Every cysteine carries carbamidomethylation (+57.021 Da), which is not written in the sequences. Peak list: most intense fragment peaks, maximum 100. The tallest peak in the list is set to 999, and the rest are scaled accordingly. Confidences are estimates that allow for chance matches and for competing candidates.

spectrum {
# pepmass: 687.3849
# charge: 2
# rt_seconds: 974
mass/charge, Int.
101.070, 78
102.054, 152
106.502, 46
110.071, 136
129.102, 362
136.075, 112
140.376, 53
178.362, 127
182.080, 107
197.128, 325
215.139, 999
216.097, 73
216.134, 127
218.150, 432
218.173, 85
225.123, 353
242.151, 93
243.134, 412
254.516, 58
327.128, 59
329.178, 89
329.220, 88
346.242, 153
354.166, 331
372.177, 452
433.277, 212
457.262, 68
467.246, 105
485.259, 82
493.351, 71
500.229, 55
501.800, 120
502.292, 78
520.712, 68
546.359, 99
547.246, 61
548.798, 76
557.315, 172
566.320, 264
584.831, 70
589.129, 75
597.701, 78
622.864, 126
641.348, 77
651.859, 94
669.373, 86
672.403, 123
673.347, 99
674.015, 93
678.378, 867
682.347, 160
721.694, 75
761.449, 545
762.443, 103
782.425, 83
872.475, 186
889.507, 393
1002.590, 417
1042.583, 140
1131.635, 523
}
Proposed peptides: {"EIELQSQLSKKA": "very high, 99%"}
Elemental formula: C59H104N16O21
Calculated monoisotopic mass: 1372.7562 Da
Explained intensity: 71%
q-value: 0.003
From protein: Keratin, type I cytoskeletal 9 (KRT9, P35527)
Species: Homo sapiens
Precursor neutral mass: 1372.755 Da
Peptide ends: one end was not made by the enzyme
Order not fixed by the main ion series: S6-Q7, K11-A12
Fragment annotation: imm(Q) at 101.070 | a1 at 102.054 | a2 at 215.139 | QS internal at 216.097 | SK internal at 216.134 | y2 at 218.150 | b2-H2O at 225.123 | LQ internal at 242.151 | b2 at 243.134 | LQS internal at 329.178 | y3-NH3 at 329.220 | y3 at 346.242 | b3-H2O at 354.166 | b3 at 372.177 | y4 at 433.277 | a4 at 457.262 | b4-H2O at 467.246 | b4 at 485.259 | y9++ at 501.800 | y5 at 546.359 | y10-H2O++ at 557.315 | y10++ at 566.320 | y11++ at 622.864 | precursor-H2O++ at 678.378 | y7 at 761.449 | y8-NH3 at 872.475 | y8 at 889.507 | y9 at 1002.590 | y10 at 1131.635

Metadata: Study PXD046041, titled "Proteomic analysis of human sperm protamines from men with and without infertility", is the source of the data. Species sampled: Homo sapiens. Sample conditions: material: sperm; extract: acid-extracted protamines, gel bands of protamine 1 and 2. The digest was prepared with chymotrypsin. Instrument for these spectra: Orbitrap Fusion Lumos.